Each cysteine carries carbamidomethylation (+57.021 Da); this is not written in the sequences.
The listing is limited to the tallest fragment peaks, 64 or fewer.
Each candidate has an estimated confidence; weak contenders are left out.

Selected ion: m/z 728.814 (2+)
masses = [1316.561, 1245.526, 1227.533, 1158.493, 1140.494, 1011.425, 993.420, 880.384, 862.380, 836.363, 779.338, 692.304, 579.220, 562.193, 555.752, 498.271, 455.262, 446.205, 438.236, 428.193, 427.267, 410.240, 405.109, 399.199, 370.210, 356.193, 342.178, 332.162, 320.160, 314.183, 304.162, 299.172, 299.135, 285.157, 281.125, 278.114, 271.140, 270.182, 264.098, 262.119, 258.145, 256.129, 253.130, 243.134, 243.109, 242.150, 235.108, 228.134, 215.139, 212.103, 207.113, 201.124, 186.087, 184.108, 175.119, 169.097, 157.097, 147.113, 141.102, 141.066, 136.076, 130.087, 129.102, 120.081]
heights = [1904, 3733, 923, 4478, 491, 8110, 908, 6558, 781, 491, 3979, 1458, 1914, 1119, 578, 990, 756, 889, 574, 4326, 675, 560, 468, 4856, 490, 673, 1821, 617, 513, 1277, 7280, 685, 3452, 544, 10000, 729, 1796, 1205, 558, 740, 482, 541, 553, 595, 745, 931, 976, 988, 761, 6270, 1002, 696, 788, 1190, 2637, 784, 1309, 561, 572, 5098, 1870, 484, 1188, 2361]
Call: (+43.01)-PASFMTSICDER [0.99]
Monoisotopic mass: 1455.6123 Da
Bond coverage: 10 of 11
Organism: Homo sapiens
Measured neutral mass: 1455.613 Da
Assigned peaks: immonium F 120.081, b1 141.066, y1 175.119, a2 184.108, internal-SI 201.124, internal-SF-CO 207.113, b2 212.103, internal-SF 235.108, a3 271.140, b3-H2O 281.125, b3 299.135, y2 304.162, internal-CDE 405.109, b4-H2O 428.193, b4 446.205, y4-NH3 562.193, y4 579.220, y5 692.304, y6 779.338, y7-H2O 862.380, y7 880.384, y8-H2O 993.420, y8 1011.425, y9 1158.493, y10 1245.526, y11 1316.561

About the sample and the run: Material from Homo sapiens was analysed. Conditions of this sample: clinical group: histologically normal; time: adult; material: monocytes; extract: basic reversed-phase peptide fractionation; method: basic reversed-phase fractionation, LTQ Orbitrap Elite; fraction: 13. Proteins were digested with trypsin. How were the ions fragmented? By HCD.